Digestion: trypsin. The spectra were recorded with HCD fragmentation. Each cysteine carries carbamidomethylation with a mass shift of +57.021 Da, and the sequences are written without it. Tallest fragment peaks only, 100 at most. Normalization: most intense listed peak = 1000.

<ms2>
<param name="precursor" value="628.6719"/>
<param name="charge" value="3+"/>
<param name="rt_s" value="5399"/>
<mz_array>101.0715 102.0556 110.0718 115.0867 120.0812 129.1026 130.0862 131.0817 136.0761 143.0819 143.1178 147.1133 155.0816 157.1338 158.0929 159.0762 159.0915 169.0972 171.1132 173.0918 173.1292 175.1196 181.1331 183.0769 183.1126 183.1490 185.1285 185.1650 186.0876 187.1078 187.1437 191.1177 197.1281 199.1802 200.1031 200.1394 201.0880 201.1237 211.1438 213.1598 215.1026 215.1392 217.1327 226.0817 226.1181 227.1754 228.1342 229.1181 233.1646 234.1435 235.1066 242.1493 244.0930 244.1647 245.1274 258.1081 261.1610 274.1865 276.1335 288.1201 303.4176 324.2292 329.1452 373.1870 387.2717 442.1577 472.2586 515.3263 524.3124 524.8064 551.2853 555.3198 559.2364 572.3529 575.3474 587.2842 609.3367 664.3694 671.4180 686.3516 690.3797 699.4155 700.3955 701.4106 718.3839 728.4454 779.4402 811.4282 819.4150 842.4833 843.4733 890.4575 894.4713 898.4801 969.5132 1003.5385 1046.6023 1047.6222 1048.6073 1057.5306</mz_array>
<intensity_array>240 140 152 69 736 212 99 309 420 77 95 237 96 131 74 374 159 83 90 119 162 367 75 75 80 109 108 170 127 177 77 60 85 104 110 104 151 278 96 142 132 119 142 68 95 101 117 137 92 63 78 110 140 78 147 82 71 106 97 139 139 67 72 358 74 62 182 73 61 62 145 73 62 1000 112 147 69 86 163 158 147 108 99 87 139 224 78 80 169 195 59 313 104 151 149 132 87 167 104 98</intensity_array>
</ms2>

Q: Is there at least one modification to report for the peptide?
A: No modifications to list.

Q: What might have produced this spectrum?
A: VDPFQVLDQNGVGQLVR (confidence 0.99)

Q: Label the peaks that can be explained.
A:
- 101.07: imm. Q
- 120.08: imm. F
- 158.09: y1-NH3
- 175.12: y1
- 187.11: a2
- 215.10: b2
- 274.19: y2
- 373.19: int(PFQ)
- 387.27: y3
- 472.26: int(PFQV)
- 515.33: y4
- 555.32: y5-NH3
- 572.35: y5
- 587.28: b5
- 671.42: y6
- 686.35: b6
- 728.45: y7
- 842.48: y8

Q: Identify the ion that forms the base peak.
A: The ion y5 gives the peak at m/z 572.3529; it corresponds to the last 5 residues (GQLVR), charge 1+.

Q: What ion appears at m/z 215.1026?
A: m/z: 215.1026 | Ion: b2 | Description: the first 2 residues (VD), charge 1+

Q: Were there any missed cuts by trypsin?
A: Count: 0.